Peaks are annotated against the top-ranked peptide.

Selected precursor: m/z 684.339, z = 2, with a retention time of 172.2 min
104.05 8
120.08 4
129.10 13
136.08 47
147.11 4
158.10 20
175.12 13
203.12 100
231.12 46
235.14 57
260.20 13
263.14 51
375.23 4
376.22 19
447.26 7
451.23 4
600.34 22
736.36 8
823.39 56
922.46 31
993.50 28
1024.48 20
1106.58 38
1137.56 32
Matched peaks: 104.05 imm(M), 120.08 imm(F), 129.10 y1-H2O, 147.11 y1, 203.12 a2, 231.12 b2, 260.20 y2, 375.23 y3, 1024.48 y8, 1137.56 y9
Assignment: MVLDQC[+57.0215]FVDLK - confident
Elemental formula: C60H98N14O18S2
Calculated mass: 1366.6625 Da
Explained intensity: 38%
Cleavages seen: 5 of 10
Taxon: Pseudomonas putida
Precursor neutral mass: 1366.663 Da
Order not fixed by the main ion series: M1-V2, D4-V8

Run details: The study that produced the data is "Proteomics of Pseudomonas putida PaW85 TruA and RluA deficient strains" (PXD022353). Taxonomy: Pseudomonas putida KT2440. Experimental condition: strain: PaW85 (KT2440 isogenic); material: whole cells; genotype: truA deletion; medium: M9 glucose + casamino acids; time: mid-log phase. The proteins had been digested by trypsin. The measurements were made on LTQ Orbitrap XL.